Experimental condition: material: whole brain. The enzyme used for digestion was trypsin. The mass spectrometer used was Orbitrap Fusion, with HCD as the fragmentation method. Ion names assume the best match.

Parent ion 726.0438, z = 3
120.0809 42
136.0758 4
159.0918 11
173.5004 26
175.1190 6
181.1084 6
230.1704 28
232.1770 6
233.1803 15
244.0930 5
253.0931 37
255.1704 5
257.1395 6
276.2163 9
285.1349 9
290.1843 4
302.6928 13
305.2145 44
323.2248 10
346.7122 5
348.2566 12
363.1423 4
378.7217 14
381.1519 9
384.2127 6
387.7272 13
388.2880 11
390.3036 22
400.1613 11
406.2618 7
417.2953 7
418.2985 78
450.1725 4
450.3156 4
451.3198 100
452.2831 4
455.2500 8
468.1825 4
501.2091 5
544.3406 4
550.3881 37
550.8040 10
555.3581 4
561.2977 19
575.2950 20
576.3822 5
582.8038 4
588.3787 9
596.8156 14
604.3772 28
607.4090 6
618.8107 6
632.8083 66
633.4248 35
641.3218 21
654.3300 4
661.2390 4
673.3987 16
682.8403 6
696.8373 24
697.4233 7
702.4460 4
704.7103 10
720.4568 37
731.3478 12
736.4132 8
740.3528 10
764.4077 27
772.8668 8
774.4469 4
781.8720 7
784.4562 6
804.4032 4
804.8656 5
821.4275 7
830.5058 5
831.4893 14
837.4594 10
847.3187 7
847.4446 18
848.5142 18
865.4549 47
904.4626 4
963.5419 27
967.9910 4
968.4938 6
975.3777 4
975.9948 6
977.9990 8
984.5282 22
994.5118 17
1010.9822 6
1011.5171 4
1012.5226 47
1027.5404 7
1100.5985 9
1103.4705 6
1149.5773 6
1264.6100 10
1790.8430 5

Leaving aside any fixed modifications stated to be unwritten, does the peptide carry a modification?
Yes, the peptide bears a TMTpro tag on the N-terminus, carbamidomethylation on C3, oxidation on M10 and a TMTpro tag on K12.

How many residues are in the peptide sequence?
A total of 12 residues.

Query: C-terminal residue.
Lysine, symbol K.

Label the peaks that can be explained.
451.3198 -> y(1)+ +K(tmtpro), 550.3881 -> y(2)+ +V, 697.4233 -> y(3)+ +M(ox), 784.4562 -> y(4)+ +S, 1027.5404 -> y(6)+ +DQ, 582.8038 -> y(7)++ +H, 418.2985 -> b(1)+ +(tmtpro)-L, 604.3772 -> b(2)+ +W, 764.4077 -> b(3)+ +C(cam), 865.4549 -> b(4)+ +T, 1012.5226 -> b(5)+ +F, 1149.5773 -> b(6)+ +H, 575.2950 -> b(6)++, 1264.6100 -> b(7)+ +D, 632.8083 -> b(7)++, 696.8373 -> b(8)++ +Q, 740.3528 -> b(9)++ +S, 633.4248 -> y(3)-CH4SO+, 720.4568 -> y(4)-CH4SO+, 848.5142 -> y(5)-CH4SO+, 963.5419 -> y(6)-CH4SO+, 1100.5985 -> y(7)-CH4SO+, 550.8040 -> y(7)-CH4SO++, 847.4446 -> b(4)-H2O+, 994.5118 -> b(5)-H2O+, 731.3478 -> b(9)-H2O++, 804.8656 -> b(10)-H2O++, 390.3036 -> a(1)+, 576.3822 -> a(2)+, 736.4132 -> a(3)+, 837.4594 -> a(4)+, 984.5282 -> a(5)+, 704.7103 -> precursor-CH4SO+++, 244.0930 -> int DQ, 253.0931 -> int HD, 257.1395 -> int FH-CO, 285.1349 -> int FH, 381.1519 -> int HDQ, 400.1613 -> int FHD, 468.1825 -> int HDQS, 501.2091 -> int TFHD, 120.0809 -> immonium F, 159.0918 -> immonium W, 305.2145 -> intact tag

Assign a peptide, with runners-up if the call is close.
1. (tmtpro)-LWC(cam)TFHDQSM(ox)VK(tmtpro)	firm

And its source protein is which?
Aldo-keto reductase family 1 member B1 (Akr1b1, P07943), residues 79 to 90 (other genes whose proteins hold it: 2).

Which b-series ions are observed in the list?
b1, b2, b3, b4, b5, b6, b7, b8 and b9.

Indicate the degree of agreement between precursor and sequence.
Calculated m/z 726.0440 implies an error of -0.3 ppm.